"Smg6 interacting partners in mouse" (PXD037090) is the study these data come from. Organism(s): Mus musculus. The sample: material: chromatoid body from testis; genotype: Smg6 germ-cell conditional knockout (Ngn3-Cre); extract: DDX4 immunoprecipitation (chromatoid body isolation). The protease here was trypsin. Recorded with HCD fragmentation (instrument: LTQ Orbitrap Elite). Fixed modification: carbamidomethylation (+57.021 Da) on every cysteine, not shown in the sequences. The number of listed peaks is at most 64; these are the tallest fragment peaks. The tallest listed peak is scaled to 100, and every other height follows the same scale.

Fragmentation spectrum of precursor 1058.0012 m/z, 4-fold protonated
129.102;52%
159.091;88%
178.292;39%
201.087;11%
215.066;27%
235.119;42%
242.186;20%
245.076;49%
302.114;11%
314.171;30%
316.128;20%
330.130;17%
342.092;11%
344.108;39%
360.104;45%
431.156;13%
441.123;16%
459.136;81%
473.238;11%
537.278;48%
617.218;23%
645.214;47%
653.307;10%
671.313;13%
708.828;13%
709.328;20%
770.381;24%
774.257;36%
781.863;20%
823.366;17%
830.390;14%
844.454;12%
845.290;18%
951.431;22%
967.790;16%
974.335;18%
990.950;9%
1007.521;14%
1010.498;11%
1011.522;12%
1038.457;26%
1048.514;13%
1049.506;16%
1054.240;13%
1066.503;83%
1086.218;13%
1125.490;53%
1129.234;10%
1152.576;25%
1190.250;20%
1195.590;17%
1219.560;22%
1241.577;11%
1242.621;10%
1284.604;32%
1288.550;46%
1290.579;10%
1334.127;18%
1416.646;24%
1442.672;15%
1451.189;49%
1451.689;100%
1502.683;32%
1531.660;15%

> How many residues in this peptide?
A total of 37 residues.

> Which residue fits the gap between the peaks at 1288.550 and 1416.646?
The step is 128.096; lysine (K) has residue mass 128.095 and matches it.

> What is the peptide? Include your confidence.
[+42.0106]-GDEDWEAEILKPHVSSYVPVFEKDKYSSGANGDTFNR
Posterior probability: 99%
Competing matches: none in contention

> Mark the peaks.
y4 537.278, y6 709.328, y7 823.366, y9 951.431, y10 1038.457, y11 1125.490, y12 1288.550, y13 1416.646, y13(2+) 708.828, y14 1531.660, y15(2+) 830.390, y19(2+) 1066.503, y23(2+) 1284.604, y24(2+) 1334.127, y26(2+) 1451.189, y26(3+) 967.790, y27(3+) 1010.498, y31(3+) 1152.576, y32(3+) 1195.590, b2 215.066, b3 344.108, b4 459.136, b5 645.214, b6 774.257, b7 845.290, b8 974.335, b13(2+) 781.863, y26-NH3(2+) 1442.672, b4-H2O 441.123, b17-H2O(2+) 990.950, a5 617.218, internal EA 201.087, internal PH 235.119, internal LK 242.186, internal DE 245.076, internal DW 302.114, internal AEI 314.171, internal WE 316.128, internal EAE 330.130, internal DED-H2O 342.092, internal DED 360.104, internal EDW 431.156, internal PVFE 473.238, internal PHVSSY 671.313, imm W 159.091, y26(2+) iso1 1451.689

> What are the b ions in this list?
b2, b3, b4, b5, b6, b7, b8 and b13.

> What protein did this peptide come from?
ATP-dependent RNA helicase DDX4 (Ddx4, Q61496), residues 2 to 38.

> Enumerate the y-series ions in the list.
y4, y6, y7, y9, y10, y11, y12, y13, y14, y15, y19, y23, y24, y26, y27, y31 and y32.